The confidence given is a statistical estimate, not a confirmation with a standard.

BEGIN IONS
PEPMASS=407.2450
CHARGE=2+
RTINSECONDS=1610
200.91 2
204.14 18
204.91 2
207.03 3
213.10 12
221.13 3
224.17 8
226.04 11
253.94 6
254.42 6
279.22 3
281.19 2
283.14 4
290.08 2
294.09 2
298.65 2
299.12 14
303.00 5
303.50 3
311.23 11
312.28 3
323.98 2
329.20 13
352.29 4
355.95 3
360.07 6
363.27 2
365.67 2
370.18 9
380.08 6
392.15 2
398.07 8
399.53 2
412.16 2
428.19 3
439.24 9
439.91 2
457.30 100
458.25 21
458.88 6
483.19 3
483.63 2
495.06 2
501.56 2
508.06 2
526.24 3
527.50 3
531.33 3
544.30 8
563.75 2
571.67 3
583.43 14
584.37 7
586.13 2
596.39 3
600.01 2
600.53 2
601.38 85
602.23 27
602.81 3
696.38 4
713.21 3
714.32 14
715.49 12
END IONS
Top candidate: VIGSPGVGK (99%)
Mods: none
Formula: C36H64N10O11
Calculated mass: 812.4756 Da
Mass error: -0.2 ppm
Intensity explained: 57%
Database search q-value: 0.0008
Measured neutral mass: 812.475 Da
Fragment matches: 204.14 -> y2 | 457.30 -> y5 | 544.30 -> y6 | 601.38 -> y7 | 714.32 -> y8 | 213.10 -> b2 | 526.24 -> y6-H2O | 696.38 -> y8-H2O | 329.20 -> a4 | 458.25 -> y5 13C | 602.23 -> y7 13C

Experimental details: Derived from Arabidopsis thaliana. Experimental condition: genotype: DCS6 overexpression (YFP tag); treatment: immunoprecipitation bait DCS6 (YFP tag). Protein cleavage by trypsin. Instrument and fragmentation method: Orbitrap Fusion, HCD. Fragment m/z values are accurate only to about 0.5.